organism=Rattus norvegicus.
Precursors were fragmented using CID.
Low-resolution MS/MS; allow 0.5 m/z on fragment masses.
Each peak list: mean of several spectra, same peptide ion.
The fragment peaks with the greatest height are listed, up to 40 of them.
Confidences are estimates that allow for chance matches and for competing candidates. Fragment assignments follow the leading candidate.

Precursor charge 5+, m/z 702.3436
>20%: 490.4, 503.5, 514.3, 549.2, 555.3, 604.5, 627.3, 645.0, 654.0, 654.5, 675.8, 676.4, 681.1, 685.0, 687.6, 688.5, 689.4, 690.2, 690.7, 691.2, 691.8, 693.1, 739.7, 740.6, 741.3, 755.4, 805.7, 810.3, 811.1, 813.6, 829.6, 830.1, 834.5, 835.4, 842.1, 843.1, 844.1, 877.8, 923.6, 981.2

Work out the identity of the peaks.
514.3: y4; 627.3: y5 +L; 755.4: y6 +Q; 923.6: y15^2+; 981.2: y16^2+ +D; 555.3: b5; 741.3: b7 +GE

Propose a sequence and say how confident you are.
RDPSVGEHTVEVLKDYGFSQEEIHQLHSDR (99%)

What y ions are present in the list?
y4, y5, y6, y15 and y16.

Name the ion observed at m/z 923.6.
m/z 923.6 corresponds to y15^2+, i.e. the last 15 residues (YGFSQEEIHQLHSDR), charge 2+.

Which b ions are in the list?
b5 and b7.